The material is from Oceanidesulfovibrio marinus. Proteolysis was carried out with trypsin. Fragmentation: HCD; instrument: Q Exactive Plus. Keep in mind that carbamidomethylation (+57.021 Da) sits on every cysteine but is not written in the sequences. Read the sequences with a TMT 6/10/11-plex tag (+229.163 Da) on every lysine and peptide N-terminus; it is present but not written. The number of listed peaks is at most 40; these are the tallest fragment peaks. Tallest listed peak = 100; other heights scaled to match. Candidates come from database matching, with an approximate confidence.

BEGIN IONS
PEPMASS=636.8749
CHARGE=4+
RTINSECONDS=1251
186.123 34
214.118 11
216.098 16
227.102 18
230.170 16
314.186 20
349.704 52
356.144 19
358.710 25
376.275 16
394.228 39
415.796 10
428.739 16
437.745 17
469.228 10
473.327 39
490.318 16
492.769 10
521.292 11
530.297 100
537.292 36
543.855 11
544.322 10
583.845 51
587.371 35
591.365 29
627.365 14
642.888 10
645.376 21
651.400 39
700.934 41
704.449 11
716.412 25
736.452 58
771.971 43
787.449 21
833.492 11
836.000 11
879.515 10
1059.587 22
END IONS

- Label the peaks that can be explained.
  736.452: y9^2, 771.971: y10^2, 700.934: y8^2, 651.400: y7^2, 473.327: y2, 587.371: y6^2, 716.412: b6, 645.376: b5, 787.449: b7, 376.275: y1, 216.098: int SQ, 230.170: whole tag, 627.365: b5-H2O, 836.000: y11^2, 543.855: y5^2, 642.888: y7-NH3^2, 415.796: y3^2, 879.515: y12^2

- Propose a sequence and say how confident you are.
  {"AATATAASQAAVQSQQKPK": "secure"}

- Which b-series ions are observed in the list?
  b5, b6 and b7.

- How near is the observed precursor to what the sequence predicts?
  Error in ppm: +2.6 (calculated m/z 636.8733).

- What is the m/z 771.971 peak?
  m/z 771.971 corresponds to y10^2, i.e. the last 10 residues (AAVQSQQKPK), charge 2+.